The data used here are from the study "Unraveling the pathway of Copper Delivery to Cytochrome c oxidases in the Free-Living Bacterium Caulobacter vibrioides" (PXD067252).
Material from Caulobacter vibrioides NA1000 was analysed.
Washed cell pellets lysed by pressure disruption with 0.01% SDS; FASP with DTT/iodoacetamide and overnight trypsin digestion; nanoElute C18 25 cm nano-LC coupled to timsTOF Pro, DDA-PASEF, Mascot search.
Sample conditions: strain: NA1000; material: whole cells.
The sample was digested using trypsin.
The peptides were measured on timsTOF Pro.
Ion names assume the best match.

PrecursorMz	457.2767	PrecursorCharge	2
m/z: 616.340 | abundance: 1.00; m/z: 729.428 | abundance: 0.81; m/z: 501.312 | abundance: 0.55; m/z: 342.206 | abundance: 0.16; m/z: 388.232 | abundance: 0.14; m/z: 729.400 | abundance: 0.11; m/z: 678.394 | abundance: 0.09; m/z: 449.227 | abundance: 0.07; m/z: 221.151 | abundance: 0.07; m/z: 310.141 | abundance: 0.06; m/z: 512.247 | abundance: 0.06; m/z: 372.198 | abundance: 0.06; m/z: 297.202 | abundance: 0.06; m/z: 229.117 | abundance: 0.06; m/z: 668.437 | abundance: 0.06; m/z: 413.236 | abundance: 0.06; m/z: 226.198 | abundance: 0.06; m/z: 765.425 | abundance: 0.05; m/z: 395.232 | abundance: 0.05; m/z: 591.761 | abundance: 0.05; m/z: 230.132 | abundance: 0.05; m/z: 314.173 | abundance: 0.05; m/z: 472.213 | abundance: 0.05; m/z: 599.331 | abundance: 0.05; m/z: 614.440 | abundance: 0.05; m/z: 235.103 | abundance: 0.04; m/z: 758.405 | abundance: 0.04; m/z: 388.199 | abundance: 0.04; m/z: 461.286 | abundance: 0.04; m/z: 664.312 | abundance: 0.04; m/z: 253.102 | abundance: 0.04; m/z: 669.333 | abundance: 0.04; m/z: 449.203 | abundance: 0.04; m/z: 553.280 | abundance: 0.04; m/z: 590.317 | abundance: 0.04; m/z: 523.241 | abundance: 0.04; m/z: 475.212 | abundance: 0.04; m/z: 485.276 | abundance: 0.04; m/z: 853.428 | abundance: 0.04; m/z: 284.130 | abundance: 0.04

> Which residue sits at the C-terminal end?
Arginine [R].

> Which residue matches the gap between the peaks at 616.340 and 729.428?
The peaks are 113.088 apart, matching leucine or isoleucine (L/I) with residue mass 113.084.

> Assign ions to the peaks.
388.232 [y4], 501.312 [y5 +L], 616.340 [y6 +D], 729.428 [y7 +L], 413.236 [b4], 395.232 [b4-H2O], 229.117 [int. LD]

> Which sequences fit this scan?
ALLDLAAAR (99%)

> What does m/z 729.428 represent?
The ion observed at m/z 729.428 is y7. It represents the last 7 residues (LDLAAAR), charge 1+.